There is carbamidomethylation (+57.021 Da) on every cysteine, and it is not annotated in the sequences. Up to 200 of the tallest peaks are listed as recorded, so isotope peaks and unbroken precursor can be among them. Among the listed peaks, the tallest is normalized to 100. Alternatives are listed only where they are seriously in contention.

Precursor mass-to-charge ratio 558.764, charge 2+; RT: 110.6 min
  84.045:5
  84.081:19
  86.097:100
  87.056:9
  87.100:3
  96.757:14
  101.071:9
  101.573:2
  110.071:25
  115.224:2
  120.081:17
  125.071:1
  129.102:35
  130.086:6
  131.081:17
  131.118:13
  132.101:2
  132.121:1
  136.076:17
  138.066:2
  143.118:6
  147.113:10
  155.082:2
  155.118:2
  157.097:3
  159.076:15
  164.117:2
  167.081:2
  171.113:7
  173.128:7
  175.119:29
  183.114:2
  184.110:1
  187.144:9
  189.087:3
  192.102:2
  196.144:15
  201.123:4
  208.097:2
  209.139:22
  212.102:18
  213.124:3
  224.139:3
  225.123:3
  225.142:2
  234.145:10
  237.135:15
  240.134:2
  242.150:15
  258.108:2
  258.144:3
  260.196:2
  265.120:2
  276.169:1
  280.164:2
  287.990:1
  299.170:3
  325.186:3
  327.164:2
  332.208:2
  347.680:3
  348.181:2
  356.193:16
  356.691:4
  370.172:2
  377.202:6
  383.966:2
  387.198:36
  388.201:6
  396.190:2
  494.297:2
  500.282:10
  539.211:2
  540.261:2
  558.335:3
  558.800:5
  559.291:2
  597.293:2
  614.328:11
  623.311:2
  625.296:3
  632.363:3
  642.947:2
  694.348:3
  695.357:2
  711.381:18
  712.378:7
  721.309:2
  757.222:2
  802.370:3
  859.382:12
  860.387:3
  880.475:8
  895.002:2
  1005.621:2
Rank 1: SAVGFDYTEK [99%]
Mods: none
Molecular formula: C50H73N11O18
Calculated monoisotopic mass: 1115.5135 Da
Intensity explained: 23%
Protein match: Src substrate cortactin (TRIADDRAFT_21918, B3RT04)
Residues: 172-181
Peak identities:
y1: 147.113
y3: 377.202
y4: 540.261
y6: 802.370
y7: 859.382
b2: 159.076
b3: 258.144
y1-H2O: 129.102
y1-NH3: 130.086
b3-H2O: 240.134
a2: 131.081
immonium E-H2O: 84.045
immonium K-NH3: 84.081
immonium F: 120.081
immonium Y: 136.076
y7 isotope: 860.387
Probable second peptide in the scan: IQFKEDSNPNLPDR [z=3] - y1 175.119, b2 242.150, y3 387.198, y4 500.282, y5 614.328, y6 711.381

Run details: The analysed material came from Trichoplax sp. H2. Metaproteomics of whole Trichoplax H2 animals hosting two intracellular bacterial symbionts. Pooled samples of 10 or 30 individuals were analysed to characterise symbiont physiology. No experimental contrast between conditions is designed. Recorded for this sample: material: whole animals. The protease used was trypsin. Peptides were fragmented with HCD and the spectra were recorded on Q Exactive.